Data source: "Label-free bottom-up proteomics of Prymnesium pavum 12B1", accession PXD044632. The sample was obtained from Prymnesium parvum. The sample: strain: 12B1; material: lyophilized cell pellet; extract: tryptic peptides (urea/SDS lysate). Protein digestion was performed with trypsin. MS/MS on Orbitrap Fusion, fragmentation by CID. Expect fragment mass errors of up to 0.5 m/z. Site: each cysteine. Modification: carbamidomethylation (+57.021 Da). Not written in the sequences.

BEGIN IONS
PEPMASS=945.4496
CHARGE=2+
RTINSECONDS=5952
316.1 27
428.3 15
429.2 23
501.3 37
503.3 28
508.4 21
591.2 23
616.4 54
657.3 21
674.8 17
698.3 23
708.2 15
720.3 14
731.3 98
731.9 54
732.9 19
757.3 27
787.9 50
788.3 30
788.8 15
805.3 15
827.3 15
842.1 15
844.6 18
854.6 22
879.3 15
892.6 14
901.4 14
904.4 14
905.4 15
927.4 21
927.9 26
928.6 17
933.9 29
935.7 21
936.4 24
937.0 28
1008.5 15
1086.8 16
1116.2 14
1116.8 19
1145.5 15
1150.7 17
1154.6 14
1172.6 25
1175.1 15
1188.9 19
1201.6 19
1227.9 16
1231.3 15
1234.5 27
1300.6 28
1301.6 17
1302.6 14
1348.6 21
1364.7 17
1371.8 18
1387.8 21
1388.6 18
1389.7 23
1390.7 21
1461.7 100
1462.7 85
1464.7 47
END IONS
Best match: WELPYDNQEVIDNVR
Reliability: near certain
Other contenders: nothing close
Chemical formula: C84H124N22O28 | Calculated monoisotopic mass: 1888.8955 Da | Share of listed intensity explained: 37% | Cleavages seen: 6 of 14 | Protein: Fibronectin type-III domain-containing protein (AB1Y20_019659, A0AB34JV90) | Residues: 2914-2928 | Order taken from the database: W1-E2, D6-V10, D12-R15
Fragment matches: 503.3: y(4), 616.4: y(5), 1201.6: y(10), 1364.7: y(11), 1461.7: y(12), 731.3: y(12)^2, 787.9: y(13)^2, 316.1: b(2), 429.2: b(3), 1387.8: b(11), 698.3: y(6)-NH3, 901.4: b(7)-NH3, 936.4: parent-H2O^2, 1388.6: b(11) isotope, 1462.7: y(12) isotope